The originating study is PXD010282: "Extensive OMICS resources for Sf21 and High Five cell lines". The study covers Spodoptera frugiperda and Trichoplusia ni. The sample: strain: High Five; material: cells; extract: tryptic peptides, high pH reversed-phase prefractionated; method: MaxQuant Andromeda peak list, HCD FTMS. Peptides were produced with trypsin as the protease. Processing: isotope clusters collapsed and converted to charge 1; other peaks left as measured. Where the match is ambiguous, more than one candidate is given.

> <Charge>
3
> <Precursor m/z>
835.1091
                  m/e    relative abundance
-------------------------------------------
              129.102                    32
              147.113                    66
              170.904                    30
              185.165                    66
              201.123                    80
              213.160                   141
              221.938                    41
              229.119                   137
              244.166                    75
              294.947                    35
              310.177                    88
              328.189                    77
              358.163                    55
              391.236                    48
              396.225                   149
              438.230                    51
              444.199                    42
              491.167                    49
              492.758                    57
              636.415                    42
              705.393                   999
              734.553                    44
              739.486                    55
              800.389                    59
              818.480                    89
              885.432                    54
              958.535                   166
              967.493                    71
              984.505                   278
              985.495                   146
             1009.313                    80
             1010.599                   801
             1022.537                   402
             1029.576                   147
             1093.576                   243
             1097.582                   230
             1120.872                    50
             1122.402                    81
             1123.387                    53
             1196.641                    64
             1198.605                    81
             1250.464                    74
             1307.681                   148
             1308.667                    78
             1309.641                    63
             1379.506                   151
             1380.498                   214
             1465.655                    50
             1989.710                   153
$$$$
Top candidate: VLQEAGDSLALVDVAGM(+15.99)LPGLQYK - 99%
Elemental formula: C111H183N27O36S
Error: +0.6 ppm
Explained intensity: 55%
Backbone bonds with an ion: 12 of 23
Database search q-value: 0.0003
From protein: tRNA (cytosine(34)-C(5))-methyltransferase (LOC113494141, A0A7E5VIP3)
Location: 362-385
Organism: Trichoplusia ni
Observed mass: 2502.305 Da
Order not shown by the fragments: V1-L2, Q3-S8, L9-A10, D13-V14, G16-M17, P19-L21
Peak labels: 147.113 y1, 310.177 y2, 438.230 y3, 705.393 y6, 818.480 y7, 1022.537 y9, 1093.576 y10, 1307.681 y12, 213.160 b2, 800.389 b8, 984.505 b10, 1097.582 b11, 1196.641 b12, 129.102 y1-H2O, 958.535 y9-CH4SO, 1029.576 y10-CH4SO, 185.165 a2, 201.123 int(SL), 328.189 int(LVD), 396.225 int(PGLQ)